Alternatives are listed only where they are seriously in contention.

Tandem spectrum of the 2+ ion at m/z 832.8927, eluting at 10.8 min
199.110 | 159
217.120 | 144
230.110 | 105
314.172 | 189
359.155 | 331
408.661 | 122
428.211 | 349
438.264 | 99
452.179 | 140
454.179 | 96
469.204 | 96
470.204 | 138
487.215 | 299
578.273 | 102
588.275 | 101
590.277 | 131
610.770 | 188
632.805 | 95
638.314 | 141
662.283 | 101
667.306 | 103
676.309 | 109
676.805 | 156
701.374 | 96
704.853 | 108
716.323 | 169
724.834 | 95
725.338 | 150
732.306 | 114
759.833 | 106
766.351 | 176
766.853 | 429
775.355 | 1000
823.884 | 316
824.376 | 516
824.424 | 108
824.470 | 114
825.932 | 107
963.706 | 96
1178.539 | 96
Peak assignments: 217.120 [y2], 314.172 [y3], 428.211 [y4], 1178.539 [y11], 359.155 [b3], 487.215 [b4], 676.309 [b12^2], 724.834 [b13^2], 775.355 [b14^2], 199.110 [y2-H2O], 469.204 [b4-H2O], 610.770 [b11-NH3^2], 667.306 [b12-H2O^2], 716.323 [b13-NH3^2], 766.351 [b14-H2O^2], 766.853 [b14-NH3^2], 230.110 [a2], 823.884 [precursor-H2O^2], 824.376 [precursor-NH3^2], 676.805 [b12^2 iso1], 725.338 [b13^2 iso1]
Rank 1: QETQPGKEHAMNPTP [0.85]
Mods: none | Molecular formula: C69H109N21O25S | Calculated mass: 1663.7624 Da | Protein: NADPH-dependent aldehyde reductase 1, chloroplastic-like (LOC101506833, A0A1S2XVM2) | Residues: 44-58 | Species: Cicer arietinum | Precursor neutral mass: 1663.771 Da | Peptide ends: one end was not made by the enzyme

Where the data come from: Acquisition instrument: timsTOF Pro.